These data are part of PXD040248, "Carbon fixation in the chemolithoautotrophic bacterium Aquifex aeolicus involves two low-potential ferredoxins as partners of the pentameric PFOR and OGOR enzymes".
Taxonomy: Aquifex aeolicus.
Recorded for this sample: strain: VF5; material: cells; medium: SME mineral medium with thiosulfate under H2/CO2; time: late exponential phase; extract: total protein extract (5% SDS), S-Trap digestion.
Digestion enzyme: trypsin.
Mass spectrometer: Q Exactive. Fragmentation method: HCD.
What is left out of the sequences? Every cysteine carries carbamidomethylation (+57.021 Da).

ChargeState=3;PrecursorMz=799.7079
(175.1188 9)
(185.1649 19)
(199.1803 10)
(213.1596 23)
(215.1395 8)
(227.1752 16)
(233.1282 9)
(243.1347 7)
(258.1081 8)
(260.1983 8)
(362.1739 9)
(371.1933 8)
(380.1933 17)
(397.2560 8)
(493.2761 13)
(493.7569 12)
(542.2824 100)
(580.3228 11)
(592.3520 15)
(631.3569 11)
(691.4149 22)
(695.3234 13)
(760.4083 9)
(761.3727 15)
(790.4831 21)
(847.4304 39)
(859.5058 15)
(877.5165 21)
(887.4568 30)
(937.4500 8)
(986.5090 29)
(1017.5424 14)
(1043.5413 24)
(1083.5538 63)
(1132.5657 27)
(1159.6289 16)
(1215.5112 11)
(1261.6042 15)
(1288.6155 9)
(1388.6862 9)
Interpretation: GAELQAEEEEEVPPIEEEIEK
Confidence: probable, 90%
Explained intensity: 33% | Taxon: Aquifex aeolicus | Observed mass: 2396.102 Da
What each peak is:
(175.1188 9) <n/a>
(185.1649 19) <n/a>
(199.1803 10) <n/a>
(213.1596 23) <n/a>
(215.1395 8) <n/a>
(227.1752 16) <n/a>
(233.1282 9) <n/a>
(243.1347 7) <n/a>
(258.1081 8) <b3>
(260.1983 8) <n/a>
(362.1739 9) <n/a>
(371.1933 8) <b4>
(380.1933 17) <n/a>
(397.2560 8) <n/a>
(493.2761 13) <n/a>
(493.7569 12) <y8++>
(542.2824 100) <y9++>
(580.3228 11) <n/a>
(592.3520 15) <n/a>
(631.3569 11) <n/a>
(691.4149 22) <n/a>
(695.3234 13) <int PPIEEE>
(760.4083 9) <n/a>
(761.3727 15) <n/a>
(790.4831 21) <n/a>
(847.4304 39) <n/a>
(859.5058 15) <n/a>
(877.5165 21) <n/a>
(887.4568 30) <n/a>
(937.4500 8) <n/a>
(986.5090 29) <y8>
(1017.5424 14) <n/a>
(1043.5413 24) <n/a>
(1083.5538 63) <y9>
(1132.5657 27) <n/a>
(1159.6289 16) <n/a>
(1215.5112 11) <b11>
(1261.6042 15) <n/a>
(1288.6155 9) <n/a>
(1388.6862 9) <n/a>
Probable co-eluting peptide: LEHLVVVSPYEDGLSEYAHIK, charge 3, m/z 800.08; its peaks: 243.1347 b2, 260.1983 y2, 380.1933 b3, 397.2560 y3, 493.2761 b4, 631.3569 y5, 691.4149 b6, 790.4831 b7, 847.4304 y7, 877.5165 b8, 1017.5424 y9, 1132.5657 y10, 1261.6042 y11